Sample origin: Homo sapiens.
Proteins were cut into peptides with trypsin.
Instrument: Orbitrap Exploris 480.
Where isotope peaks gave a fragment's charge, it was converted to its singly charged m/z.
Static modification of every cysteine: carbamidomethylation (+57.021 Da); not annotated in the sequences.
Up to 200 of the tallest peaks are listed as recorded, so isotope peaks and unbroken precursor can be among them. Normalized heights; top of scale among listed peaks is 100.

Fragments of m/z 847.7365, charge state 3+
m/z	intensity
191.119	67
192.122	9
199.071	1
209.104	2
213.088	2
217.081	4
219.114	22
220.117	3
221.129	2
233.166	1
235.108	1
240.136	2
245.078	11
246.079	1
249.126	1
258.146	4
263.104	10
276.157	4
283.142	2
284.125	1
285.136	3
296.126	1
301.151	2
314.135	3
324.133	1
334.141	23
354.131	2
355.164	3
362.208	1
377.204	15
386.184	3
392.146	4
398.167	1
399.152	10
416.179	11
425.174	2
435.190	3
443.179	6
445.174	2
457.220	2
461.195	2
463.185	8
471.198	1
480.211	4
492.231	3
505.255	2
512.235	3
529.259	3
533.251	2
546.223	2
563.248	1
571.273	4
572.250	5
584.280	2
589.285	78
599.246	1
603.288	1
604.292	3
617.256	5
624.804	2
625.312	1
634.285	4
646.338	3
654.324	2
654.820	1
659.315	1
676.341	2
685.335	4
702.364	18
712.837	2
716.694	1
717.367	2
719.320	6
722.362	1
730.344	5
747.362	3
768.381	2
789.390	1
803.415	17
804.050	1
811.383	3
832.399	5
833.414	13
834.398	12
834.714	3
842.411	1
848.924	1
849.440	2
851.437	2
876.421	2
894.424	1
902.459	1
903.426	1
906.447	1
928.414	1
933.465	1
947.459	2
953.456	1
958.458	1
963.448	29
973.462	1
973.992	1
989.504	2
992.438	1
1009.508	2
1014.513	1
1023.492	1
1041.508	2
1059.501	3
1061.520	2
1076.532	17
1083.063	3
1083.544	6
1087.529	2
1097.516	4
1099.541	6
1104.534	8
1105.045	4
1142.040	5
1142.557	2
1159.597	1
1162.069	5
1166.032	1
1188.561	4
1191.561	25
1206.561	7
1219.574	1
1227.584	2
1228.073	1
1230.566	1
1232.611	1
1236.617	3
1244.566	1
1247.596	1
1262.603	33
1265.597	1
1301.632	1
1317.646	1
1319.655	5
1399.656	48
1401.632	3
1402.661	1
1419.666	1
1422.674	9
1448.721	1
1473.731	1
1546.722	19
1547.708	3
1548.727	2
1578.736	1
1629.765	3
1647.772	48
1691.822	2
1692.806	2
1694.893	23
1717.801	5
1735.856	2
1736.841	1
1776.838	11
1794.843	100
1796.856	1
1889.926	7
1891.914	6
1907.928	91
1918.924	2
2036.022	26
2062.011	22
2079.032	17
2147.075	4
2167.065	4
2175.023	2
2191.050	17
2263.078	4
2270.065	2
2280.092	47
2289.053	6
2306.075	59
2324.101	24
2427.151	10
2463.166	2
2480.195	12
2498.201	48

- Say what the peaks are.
  276.157 [y2+] | 377.204 [y3+] | 492.231 [y4+] | 589.285 [y5+] | 702.364 [y6+] | 803.415 [y7+] | 963.448 [y8+] | 1076.532 [y9+] | 1191.561 [y10+] | 1262.603 [y11+] | 1399.656 [y12+] | 1546.722 [y13+] | 1647.772 [y14+] | 1794.843 [y15+] | 1907.928 [y16+] | 2079.032 [y17+] | 1104.534 [y18++] | 219.114 [b2+] | 334.141 [b3+] | 463.185 [b4+] | 634.285 [b5+] | 1142.557 [b9+] | 258.146 [y2-H2O+] | 571.273 [y5-H2O+] | 1059.501 [y9-NH3+] | 1629.765 [y14-H2O+] | 1776.838 [y15-H2O+] | 1889.926 [y16-H2O+] | 2062.011 [y17-NH3+] | 2191.050 [y18-NH3+] | 2306.075 [y19-NH3+] | 445.174 [b4-H2O+] | 617.256 [b5-NH3+] | 730.344 [b6-NH3+] | 876.421 [b7-H2O+] | 191.119 [a2+] | 435.190 [a4+] | 199.071 [DT-H2O internal] | 209.104 [HA internal] | 213.088 [PD internal] | 217.081 [DT internal] | 221.129 [FT-CO internal] | 235.108 [FD-CO internal] | 245.078 [DE internal] | 249.126 [FT internal] | 263.104 [FD internal] | 283.142 [EK(+43.01)-H2O internal] | 285.136 [FH internal] | 296.126 [PDT-H2O internal] | 301.151 [EK(+43.01) internal] | 314.135 [PDT internal] | 324.133 [HAD internal] | 362.208 [LFT internal] | 386.184 [TFH internal] | 392.146 [FDE internal] | 398.167 [DEK(+43.01)-H2O internal] | 416.179 [DEK(+43.01) internal] | 443.179 [PDTE internal] | 457.220 [TFHA internal] | 471.198 [FHAD internal] | 529.259 [DEK(+43.01)L internal] | 533.251 [FTFH internal] | 563.248 [FDEK(+43.01) internal] | 192.122 [a2+ isotope] | 220.117 [b2+ isotope] | 246.079 [DE internal isotope] | 1105.045 [y18++ isotope]

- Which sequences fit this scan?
  AFDEK(+43.01)LFTFHADICTLPDTEK [90%]

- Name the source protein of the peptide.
  Albumin (ALB, P02769, Bos taurus), residues 524 to 544.